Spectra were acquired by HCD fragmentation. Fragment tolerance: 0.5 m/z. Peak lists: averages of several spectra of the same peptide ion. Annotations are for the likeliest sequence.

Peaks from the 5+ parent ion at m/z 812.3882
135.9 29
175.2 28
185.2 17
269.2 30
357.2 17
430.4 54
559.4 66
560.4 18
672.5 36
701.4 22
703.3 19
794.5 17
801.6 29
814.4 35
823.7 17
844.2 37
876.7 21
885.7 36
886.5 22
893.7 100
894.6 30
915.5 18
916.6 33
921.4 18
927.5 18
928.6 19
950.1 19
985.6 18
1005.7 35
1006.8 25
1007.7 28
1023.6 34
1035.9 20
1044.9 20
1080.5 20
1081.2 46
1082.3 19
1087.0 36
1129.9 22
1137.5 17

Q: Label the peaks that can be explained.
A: 893.7 is y15++, 559.4 is y5+, 430.4 is y4+, 844.2 is y14++, 1087.0 is b28+++, 885.7 is b16++, 672.5 is y6+, 1005.7 is b26+++, 814.4 is b7+, 1023.6 is b18++, 916.6 is y8+, 269.2 is b2+, 801.6 is y7+, 175.2 is y1+, 701.4 is b6+, 1129.9 is b29+++, 876.7 is b23+++ or b16-H2O++, 1080.5 is b19++, 1044.9 is y27+++, 950.1 is y16++ or b17-H2O++, 560.4 is y5+ M+1, 927.5 is b8+, 1137.5 is b20++, 794.5 is y13++

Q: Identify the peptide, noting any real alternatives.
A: {"HMSESELITMVAHSSEFENIVVREEEQDELEALAR": 0.99}

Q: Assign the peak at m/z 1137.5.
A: The ion observed at m/z 1137.5 is b20++. It represents the first 20 residues (HMSESELITMVAHSSEFENI), charge 2+.

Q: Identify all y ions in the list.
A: y1, y4, y5, y6, y7, y8, y13, y14, y15 and y27.

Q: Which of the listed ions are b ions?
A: b2, b6, b7, b8, b16, b18, b19, b20, b26, b28 and b29.